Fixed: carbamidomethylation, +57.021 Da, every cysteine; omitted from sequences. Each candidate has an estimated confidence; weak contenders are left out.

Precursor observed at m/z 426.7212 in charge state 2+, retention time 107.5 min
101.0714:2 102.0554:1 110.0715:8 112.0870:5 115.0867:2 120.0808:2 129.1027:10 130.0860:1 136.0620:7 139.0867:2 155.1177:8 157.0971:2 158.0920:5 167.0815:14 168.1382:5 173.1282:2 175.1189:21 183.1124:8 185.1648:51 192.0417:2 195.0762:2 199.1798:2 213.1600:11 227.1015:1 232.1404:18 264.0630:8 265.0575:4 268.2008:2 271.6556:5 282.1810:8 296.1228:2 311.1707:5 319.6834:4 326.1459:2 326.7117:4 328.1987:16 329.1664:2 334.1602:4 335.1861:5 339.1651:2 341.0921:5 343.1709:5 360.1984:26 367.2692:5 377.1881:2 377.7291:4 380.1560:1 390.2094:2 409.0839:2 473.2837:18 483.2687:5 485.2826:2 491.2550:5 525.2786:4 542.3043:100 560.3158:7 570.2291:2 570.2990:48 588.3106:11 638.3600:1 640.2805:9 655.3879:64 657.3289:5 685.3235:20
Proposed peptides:
* VLS[Phospho]LQGR (99%)
Mods: phosphorylation on S3 | Elemental formula: C33H62N11O13P | Theoretical neutral mass: 851.4266 Da | Error: +1.4 ppm | Species: Homo sapiens | Observed mass: 851.428 Da | Stretches of unproven order: none
Annotated peaks:
101.07 → Q immonium
112.09 → R-NH3 immonium
158.09 → y1-NH3+
175.12 → y1+
185.16 → a2+
213.16 → b2+
232.14 → y2+
271.66 → y5-H3PO4++
282.18 → b3-H3PO4+
328.20 → y6-H3PO4++
343.17 → y3-NH3+
360.20 → y3+
377.19 → y6++
377.73 → prec-H3PO4++
380.16 → b3+
473.28 → y4+
542.30 → y5-H3PO4+
640.28 → y5+
655.39 → y6-H3PO4+

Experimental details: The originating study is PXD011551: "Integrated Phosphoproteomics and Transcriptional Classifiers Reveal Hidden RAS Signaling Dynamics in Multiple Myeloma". The specimen is from Homo sapiens. Digest: trypsin. Spectra were recorded on Q Exactive Plus using HCD fragmentation.